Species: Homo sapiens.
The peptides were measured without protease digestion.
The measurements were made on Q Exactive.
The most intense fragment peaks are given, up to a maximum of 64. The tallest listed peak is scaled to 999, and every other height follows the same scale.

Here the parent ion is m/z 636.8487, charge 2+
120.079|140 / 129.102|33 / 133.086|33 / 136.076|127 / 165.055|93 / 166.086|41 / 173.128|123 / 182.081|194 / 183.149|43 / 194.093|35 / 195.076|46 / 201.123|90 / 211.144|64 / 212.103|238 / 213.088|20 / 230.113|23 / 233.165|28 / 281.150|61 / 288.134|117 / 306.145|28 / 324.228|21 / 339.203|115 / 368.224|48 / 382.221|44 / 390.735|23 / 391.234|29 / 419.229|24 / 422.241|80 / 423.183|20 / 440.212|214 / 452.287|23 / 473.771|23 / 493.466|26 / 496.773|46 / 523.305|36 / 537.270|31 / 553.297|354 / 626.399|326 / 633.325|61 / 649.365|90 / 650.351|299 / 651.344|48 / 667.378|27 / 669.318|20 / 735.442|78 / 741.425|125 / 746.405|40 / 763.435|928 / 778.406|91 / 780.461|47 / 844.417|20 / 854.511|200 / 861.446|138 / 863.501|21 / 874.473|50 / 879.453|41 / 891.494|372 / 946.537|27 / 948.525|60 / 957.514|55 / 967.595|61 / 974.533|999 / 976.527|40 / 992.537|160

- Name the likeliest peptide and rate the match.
  * LPINDPLQTVY: 98%

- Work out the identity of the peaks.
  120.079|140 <?> / 129.102|33 <?> / 133.086|33 <?> / 136.076|127 <imm Y> / 165.055|93 <?> / 166.086|41 <?> / 173.128|123 <internal-TV-CO> / 182.081|194 <y1> / 183.149|43 <a2> / 194.093|35 <?> / 195.076|46 <?> / 201.123|90 <internal-TV> / 211.144|64 <b2> / 212.103|238 <internal-QT-H2O> / 213.088|20 <internal-DP> / 230.113|23 <internal-QT> / 233.165|28 <?> / 281.150|61 <y2> / 288.134|117 <?> / 306.145|28 <?> / 324.228|21 <b3> / 339.203|115 <internal-PLQ> / 368.224|48 <?> / 382.221|44 <?> / 390.735|23 <?> / 391.234|29 <?> / 419.229|24 <?> / 422.241|80 <?> / 423.183|20 <?> / 440.212|214 <internal-PIND> / 452.287|23 <?> / 473.771|23 <?> / 493.466|26 <?> / 496.773|46 <?> / 523.305|36 <?> / 537.270|31 <internal-PINDP> / 553.297|354 <b5> / 626.399|326 <?> / 633.325|61 <b6-NH3> / 649.365|90 <?> / 650.351|299 <b6> / 651.344|48 <?> / 667.378|27 <?> / 669.318|20 <?> / 735.442|78 <a7> / 741.425|125 <?> / 746.405|40 <b7-NH3> / 763.435|928 <b7> / 778.406|91 <?> / 780.461|47 <?> / 844.417|20 <?> / 854.511|200 <?> / 861.446|138 <?> / 863.501|21 <a8> / 874.473|50 <b8-NH3> / 879.453|41 <?> / 891.494|372 <b8> / 946.537|27 <?> / 948.525|60 <?> / 957.514|55 <?> / 967.595|61 <?> / 974.533|999 <b9-H2O> / 976.527|40 <?> / 992.537|160 <b9>

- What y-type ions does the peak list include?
  y1 and y2.